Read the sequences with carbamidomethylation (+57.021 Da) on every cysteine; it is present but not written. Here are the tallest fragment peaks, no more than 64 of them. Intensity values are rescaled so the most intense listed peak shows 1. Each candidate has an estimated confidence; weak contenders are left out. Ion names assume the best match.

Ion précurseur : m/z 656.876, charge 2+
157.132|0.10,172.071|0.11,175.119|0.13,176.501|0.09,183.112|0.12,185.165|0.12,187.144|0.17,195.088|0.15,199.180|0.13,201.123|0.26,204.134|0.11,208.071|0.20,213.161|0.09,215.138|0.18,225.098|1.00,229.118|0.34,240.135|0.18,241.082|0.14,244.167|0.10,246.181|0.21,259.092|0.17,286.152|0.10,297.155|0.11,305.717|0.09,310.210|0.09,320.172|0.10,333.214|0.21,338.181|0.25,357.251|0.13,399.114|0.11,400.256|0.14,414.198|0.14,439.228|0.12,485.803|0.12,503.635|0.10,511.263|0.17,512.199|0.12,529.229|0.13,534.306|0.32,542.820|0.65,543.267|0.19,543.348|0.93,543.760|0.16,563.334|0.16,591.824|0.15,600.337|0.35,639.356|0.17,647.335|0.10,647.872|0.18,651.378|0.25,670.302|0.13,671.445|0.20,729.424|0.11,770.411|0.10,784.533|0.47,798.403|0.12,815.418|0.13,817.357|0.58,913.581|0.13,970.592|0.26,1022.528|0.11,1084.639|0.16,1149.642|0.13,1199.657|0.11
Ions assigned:
- 172.071: internal-NG
- 201.123: a2
- 229.118: b2
- 246.181: y2
- 333.214: y3
- 414.198: internal-NGEL
- 485.803: y9^2
- 512.199: b5-NH3
- 529.229: b5
- 534.306: y10-NH3^2
- 542.820: y10^2
- 543.348: y5
- 591.824: y11-NH3^2
- 600.337: y11^2
- 647.872: precursor-H2O^2
- 671.445: y6
- 770.411: b7
- 784.533: y7
- 913.581: y8
- 970.592: y9
- 1084.639: y10
- 1199.657: y11
Top candidate: LDNGELKPLSVK
Confidence: very high
Not ruled out: none
Modifications: none; Chemical formula: C58H101N15O19; Monoisotopic mass: 1311.7398 Da; Intensity explained: 45%; Bond coverage: 9 of 11; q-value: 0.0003; Protein: Co-chaperonin GroES (groES, O67942); Location: 50-61; Neutral mass: 1311.737 Da

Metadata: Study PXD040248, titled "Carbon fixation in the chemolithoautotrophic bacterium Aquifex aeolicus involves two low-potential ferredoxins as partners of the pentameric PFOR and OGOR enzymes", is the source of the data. organism=Aquifex aeolicus. Experimental condition: strain: VF5; material: cells; medium: SME mineral medium with thiosulfate under H2/CO2; time: late exponential phase; extract: total protein extract (5% SDS), S-Trap digestion. The peptides come from proteins digested with trypsin. Instrument: Q Exactive (fragmentation by HCD).